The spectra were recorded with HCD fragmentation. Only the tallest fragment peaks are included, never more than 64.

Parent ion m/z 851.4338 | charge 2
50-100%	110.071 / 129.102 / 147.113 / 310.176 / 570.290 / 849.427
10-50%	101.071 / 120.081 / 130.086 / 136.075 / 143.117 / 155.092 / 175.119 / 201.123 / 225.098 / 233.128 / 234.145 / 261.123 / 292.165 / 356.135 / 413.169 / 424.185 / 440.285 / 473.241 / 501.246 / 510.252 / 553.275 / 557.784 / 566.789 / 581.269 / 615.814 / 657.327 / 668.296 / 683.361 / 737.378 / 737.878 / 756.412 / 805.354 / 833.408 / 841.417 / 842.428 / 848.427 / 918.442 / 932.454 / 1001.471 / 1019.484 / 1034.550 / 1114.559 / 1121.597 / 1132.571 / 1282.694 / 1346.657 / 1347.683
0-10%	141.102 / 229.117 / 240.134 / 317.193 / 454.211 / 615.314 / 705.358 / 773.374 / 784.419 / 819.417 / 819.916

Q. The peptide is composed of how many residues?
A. Residues: 14.

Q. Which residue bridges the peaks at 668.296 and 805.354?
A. The residue matching the gap of 137.058 is histidine (H), residue mass 137.059.

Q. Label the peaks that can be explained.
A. 147.113 (y1 +K), 310.176 (y2 +Y), 473.241 (y3 +Y), 570.290 (y4 +P), 784.419 (y6 +TL), 1034.550 (y8 +HL), 1121.597 (y9 +S), 737.378 (y12++ +SQH), 229.117 (b2 +LD), 581.269 (b5 +SQH), 668.296 (b6 +S), 805.354 (b7 +H), 918.442 (b8 +L), 1019.484 (b9 +T), 510.252 (b9++), 1132.571 (b10 +L), 566.789 (b10++), 615.314 (b11++ +P), 129.102 (y1-H2O), 130.086 (y1-NH3), 292.165 (y2-H2O), 1001.471 (b9-H2O), 501.246 (b9-H2O++), 1114.559 (b10-H2O), 557.784 (b10-H2O++), 201.123 (a2), 553.275 (a5), 842.428 (prec-H2O++), 225.098 (HS internal), 233.128 (PY-CO internal), 261.123 (PY internal), 424.185 (PYY internal), 101.071 (imm(Q)), 110.071 (imm(H)), 136.075 (imm(Y)), 615.814 (b11++ isotope), 737.878 (y12++ isotope)

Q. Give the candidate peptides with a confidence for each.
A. LDSQHSHLTLPYYK
Estimated confidence: 99%

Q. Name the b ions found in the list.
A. b2, b5, b6, b7, b8, b9, b10 and b11.

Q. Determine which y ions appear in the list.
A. y1, y2, y3, y4, y6, y8, y9 and y12.

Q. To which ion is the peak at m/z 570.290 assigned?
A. m/z 570.290 corresponds to y4, i.e. the last 4 residues (PYYK), charge 1+.

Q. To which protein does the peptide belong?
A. BLOC-2 complex member HPS3 (HPS3, Q969F9), residues 565 to 578.